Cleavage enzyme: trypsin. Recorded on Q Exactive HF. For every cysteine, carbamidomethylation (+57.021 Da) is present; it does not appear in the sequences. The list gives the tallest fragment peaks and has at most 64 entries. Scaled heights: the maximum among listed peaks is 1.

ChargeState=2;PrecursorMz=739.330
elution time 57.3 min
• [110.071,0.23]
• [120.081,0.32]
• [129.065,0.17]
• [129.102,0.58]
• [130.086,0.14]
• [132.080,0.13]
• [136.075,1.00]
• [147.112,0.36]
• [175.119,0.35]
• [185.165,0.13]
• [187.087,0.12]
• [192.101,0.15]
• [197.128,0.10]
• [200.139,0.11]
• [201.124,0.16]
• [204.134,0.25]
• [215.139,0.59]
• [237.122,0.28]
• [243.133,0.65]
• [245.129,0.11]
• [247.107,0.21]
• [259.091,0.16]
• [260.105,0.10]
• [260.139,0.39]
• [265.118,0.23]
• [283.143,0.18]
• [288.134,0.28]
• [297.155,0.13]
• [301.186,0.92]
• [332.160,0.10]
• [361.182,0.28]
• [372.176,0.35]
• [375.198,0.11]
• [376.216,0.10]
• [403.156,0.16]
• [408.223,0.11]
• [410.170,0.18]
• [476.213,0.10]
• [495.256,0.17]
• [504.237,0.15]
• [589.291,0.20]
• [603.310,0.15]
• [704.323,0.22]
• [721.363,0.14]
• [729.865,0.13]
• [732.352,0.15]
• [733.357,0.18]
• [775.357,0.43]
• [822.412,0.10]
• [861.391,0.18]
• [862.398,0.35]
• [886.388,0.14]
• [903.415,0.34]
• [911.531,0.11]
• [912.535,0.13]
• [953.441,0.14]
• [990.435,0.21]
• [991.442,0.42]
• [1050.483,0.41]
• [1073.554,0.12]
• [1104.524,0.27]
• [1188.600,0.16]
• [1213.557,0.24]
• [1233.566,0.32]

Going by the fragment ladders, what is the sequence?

Converting the precursor at m/z 739.330 (2+) to neutral mass gives 1476.645 Da.

y ladder, starting at 19.018 for water plus a proton, read from the C-terminus:
y1 175.119: +156.101 = R
y? 361.182: +186.063 = a gap consistent with W, or A + D, or E + G
y? 476.213: +115.031 = D
y? 589.291: +113.078 = L/I
y? 704.323: +115.032 = D
y? 775.357: +71.034 = A
y? 903.415: +128.058 = Q
y? 1050.483: +147.068 = F
y? 1213.557: +163.074 = Y
MH+ exceeds the last y ion by 264.10, corresponding to a gap consistent with T + Y

That gives <gap 264.10>YFQADLD<gap 186.063>R; these steps do not settle the rest. L stands for leucine or isoleucine, which have the same mass.

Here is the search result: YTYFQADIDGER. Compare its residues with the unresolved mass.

264.10 = YT (calculated 264.111)
186.063 = GE (calculated 186.064)
The peptide's calculated mass is 1476.652 Da.

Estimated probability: 90%
Matched peaks:
120.081 → Imm-F
136.075 → Imm-Y
175.119 → y1+
237.122 → a2+
247.107 → b2-H2O+
265.118 → b2+
361.182 → y3+
410.170 → b3-H2O+
476.213 → y4+
589.291 → y5+
704.323 → y6+
775.357 → y7+
886.388 → y8-NH3+
903.415 → y8+
1050.483 → y9+
1213.557 → y10+